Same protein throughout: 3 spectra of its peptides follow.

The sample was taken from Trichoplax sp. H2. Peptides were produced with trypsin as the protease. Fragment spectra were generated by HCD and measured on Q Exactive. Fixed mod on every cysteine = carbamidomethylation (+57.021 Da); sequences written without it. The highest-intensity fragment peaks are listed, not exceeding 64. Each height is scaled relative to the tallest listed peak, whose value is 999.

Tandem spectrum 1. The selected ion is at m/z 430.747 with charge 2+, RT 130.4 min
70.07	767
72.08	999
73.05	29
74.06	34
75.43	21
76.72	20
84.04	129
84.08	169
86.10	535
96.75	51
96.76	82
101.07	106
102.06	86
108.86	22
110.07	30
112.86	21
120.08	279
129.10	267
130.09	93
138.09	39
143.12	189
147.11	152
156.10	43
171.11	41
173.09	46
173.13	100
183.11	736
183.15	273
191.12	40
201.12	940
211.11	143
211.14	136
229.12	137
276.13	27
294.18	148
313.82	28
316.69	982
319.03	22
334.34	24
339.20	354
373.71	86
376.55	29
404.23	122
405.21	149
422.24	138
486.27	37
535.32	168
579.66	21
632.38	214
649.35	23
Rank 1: EVPLQFK - 0.99
Fragment annotation:
m/z 72.08: imm. V
m/z 316.69: y5^2
m/z 201.12: a2
m/z 70.07: imm. P
m/z 86.10: imm. L/I
m/z 339.20: internal PLQ
m/z 120.08: imm. F
m/z 183.15: internal PL-CO
m/z 129.10: y1-H2O
m/z 632.38: y5
m/z 84.08: imm. K-NH3
m/z 535.32: y4
m/z 147.11: y1
m/z 405.21: y3-NH3
m/z 294.18: y2
m/z 211.11: b2-H2O
m/z 422.24: y3
m/z 229.12: b2
m/z 211.14: internal PL
m/z 84.04: imm. E-H2O
m/z 404.23: y3-H2O
m/z 101.07: imm. Q
m/z 130.09: y1-NH3
m/z 102.06: a1
m/z 486.27: internal PLQF
m/z 276.13: internal QF

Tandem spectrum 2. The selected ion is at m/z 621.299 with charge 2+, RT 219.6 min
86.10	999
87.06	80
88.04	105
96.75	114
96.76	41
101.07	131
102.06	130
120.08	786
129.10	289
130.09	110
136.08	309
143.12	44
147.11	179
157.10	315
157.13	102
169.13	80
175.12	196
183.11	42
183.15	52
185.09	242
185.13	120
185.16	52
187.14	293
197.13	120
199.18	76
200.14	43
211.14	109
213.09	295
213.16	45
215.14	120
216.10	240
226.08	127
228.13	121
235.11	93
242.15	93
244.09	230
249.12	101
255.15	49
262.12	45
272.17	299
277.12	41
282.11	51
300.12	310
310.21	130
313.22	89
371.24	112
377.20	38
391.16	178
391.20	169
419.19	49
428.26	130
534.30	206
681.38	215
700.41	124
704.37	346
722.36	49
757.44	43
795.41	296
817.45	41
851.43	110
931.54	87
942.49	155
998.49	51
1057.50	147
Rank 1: SPDFNFYVPR - 0.99
Fragment annotation:
m/z 120.08: imm. F
m/z 157.10: a2
m/z 300.12: b3
m/z 136.08: imm. Y
m/z 272.17: y2
m/z 795.41: y6
m/z 185.09: b2
m/z 681.38: y5
m/z 534.30: y4
m/z 175.12: y1
m/z 942.49: y7
m/z 1057.50: y8
m/z 371.24: y3
m/z 88.04: imm. D
m/z 87.06: imm. N
m/z 282.11: b3-H2O
m/z 255.15: y2-NH3

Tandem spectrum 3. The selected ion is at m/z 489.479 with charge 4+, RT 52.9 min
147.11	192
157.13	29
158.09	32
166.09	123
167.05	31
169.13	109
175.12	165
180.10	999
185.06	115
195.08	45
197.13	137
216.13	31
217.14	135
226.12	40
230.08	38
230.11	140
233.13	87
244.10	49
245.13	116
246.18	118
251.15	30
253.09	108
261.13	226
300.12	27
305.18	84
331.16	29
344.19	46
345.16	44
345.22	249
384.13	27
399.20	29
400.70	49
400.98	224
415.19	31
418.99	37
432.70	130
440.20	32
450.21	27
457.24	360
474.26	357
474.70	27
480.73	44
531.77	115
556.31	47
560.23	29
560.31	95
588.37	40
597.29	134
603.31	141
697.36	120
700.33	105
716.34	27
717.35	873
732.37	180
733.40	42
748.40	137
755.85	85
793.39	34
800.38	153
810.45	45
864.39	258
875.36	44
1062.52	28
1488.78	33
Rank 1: DNSKDTTMDHLHAENVK - 0.99
Fragment annotation:
m/z 474.26: y8^2
m/z 147.11: y1
m/z 597.29: y10^2
m/z 697.36: y6
m/z 246.18: y2
m/z 531.77: y9^2
m/z 560.31: y5
m/z 233.13: y6^3
m/z 755.85: y13^2
m/z 810.45: y7
m/z 875.36: b8-H2O
m/z 230.08: b2
m/z 560.23: b5
m/z 1062.52: y9

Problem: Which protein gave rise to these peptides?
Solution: FERM domain-containing protein (TRIADDRAFT_25177, B3RY21, Trichoplax adhaerens).

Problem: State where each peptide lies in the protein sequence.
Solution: EVPLQFK (69-75), SPDFNFYVPR (260-269), DNSKDTTMDHLHAENVK (510-526).

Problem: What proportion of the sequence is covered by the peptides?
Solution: They cover 34 of 553 residues (6%).